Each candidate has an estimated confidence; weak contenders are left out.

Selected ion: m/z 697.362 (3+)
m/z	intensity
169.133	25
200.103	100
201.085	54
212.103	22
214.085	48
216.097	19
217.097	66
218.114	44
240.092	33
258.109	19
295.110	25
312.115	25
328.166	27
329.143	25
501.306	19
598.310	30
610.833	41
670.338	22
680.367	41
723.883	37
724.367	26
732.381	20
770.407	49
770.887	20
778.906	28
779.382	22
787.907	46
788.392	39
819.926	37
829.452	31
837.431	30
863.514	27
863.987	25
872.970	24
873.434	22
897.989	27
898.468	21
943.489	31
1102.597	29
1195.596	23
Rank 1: TKTAKDALSSVQESQVAQQA, probability 0.90
Modified residues: none; Chemical formula: C86H148N26O34; Share of listed intensity explained: 43%; Bond coverage: 8 of 19; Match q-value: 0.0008; Source protein: Apolipoprotein C-III (APOC3, P02656); Taxon: Homo sapiens; Neutral mass: 2089.064 Da
Peak labels:
169.133	25	?
200.103	100	y2-H2O
201.085	54	y2-NH3
212.103	22	?
214.085	48	?
216.097	19	?
217.097	66	?
218.114	44	y2
240.092	33	?
258.109	19	?
295.110	25	?
312.115	25	?
328.166	27	y3-H2O
329.143	25	y3-NH3
501.306	19	?
598.310	30	?
610.833	41	?
670.338	22	?
680.367	41	b13++
723.883	37	b14++
724.367	26	?
732.381	20	?
770.407	49	?
770.887	20	?
778.906	28	b15-H2O++
779.382	22	b15-NH3++
787.907	46	b15++
788.392	39	?
819.926	37	?
829.452	31	b8
837.431	30	b16++
863.514	27	?
863.987	25	?
872.970	24	b17++
873.434	22	?
897.989	27	?
898.468	21	b9-H2O
943.489	31	?
1102.597	29	b11
1195.596	23	?

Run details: The sample under study is from Homo sapiens. Sample conditions: material: blood serum; clinical group: healthy; extract: endogenous peptides (below 10 kDa ultrafiltrate, C18 desalted). Was there a digestion step? No, the peptides were measured without protease treatment. The spectra were recorded on Q Exactive HF.